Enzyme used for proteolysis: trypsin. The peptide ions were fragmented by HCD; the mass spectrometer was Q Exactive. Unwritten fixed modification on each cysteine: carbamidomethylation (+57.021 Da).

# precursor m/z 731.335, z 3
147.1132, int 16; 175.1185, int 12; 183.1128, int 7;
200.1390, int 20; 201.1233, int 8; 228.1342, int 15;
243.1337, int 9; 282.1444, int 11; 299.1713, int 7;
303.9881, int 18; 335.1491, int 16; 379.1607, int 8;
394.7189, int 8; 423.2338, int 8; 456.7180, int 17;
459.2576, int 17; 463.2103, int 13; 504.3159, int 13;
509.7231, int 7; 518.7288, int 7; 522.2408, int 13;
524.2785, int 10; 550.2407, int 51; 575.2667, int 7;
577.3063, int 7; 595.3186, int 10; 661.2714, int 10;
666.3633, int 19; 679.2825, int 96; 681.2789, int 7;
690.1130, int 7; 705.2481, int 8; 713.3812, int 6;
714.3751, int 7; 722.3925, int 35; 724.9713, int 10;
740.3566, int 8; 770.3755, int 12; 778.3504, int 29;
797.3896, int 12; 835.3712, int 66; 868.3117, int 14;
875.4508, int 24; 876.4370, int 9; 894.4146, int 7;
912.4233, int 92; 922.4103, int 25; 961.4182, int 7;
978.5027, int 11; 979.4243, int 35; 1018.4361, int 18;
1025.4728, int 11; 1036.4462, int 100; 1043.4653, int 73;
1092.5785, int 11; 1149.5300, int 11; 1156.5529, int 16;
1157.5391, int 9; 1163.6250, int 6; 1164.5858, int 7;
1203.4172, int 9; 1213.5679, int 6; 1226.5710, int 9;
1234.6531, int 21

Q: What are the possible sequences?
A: TAIHTAAMDMLGGSGVESQCR (firm, 99%)

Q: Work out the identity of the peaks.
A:
* 175.12 = y1+
* 335.15 = y2+
* 463.21 = y3+
* 550.24 = y4+
* 679.28 = y5+
* 778.35 = y6+
* 835.37 = y7+
* 922.41 = y8+
* 979.42 = y9+
* 1036.45 = y10+
* 518.73 = y10++
* 1149.53 = y11+
* 575.27 = y11++
* 423.23 = b4+
* 524.28 = b5+
* 595.32 = b6+
* 666.36 = b7+
* 797.39 = b8+
* 912.42 = b9+
* 456.72 = b9++
* 1043.47 = b10+
* 522.24 = b10++
* 1156.55 = b11+
* 1213.57 = b12+
* 661.27 = y5-H2O+
* 961.42 = y9-H2O+
* 1018.44 = y10-H2O+
* 509.72 = y10-H2O++
* 577.31 = b6-H2O+
* 894.41 = b9-H2O+
* 228.13 = int LGG